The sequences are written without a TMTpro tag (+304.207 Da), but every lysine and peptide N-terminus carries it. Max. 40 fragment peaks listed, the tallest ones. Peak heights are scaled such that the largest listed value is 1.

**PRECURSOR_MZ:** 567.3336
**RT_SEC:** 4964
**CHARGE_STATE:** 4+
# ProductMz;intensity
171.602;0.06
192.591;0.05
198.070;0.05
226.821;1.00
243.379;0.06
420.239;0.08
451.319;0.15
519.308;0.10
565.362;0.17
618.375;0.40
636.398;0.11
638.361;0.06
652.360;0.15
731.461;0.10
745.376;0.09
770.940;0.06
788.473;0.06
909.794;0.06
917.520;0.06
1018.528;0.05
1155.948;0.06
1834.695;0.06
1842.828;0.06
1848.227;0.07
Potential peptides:
  DVVIGETITVGELANK (prob. 99%)
Theoretical neutral mass: 2265.3077 Da
Share of listed intensity explained: 39%
Stretches of unproven order: T7-L13
Ion assignments: {"451.319": "y1", "565.362": "y2", "636.398": "y3", "420.239": "b1", "519.308": "b2", "618.375": "b3", "731.461": "b4", "788.473": "b5", "917.520": "b6"}

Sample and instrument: For digestion, trypsin was used. The data come from Orbitrap Fusion Lumos.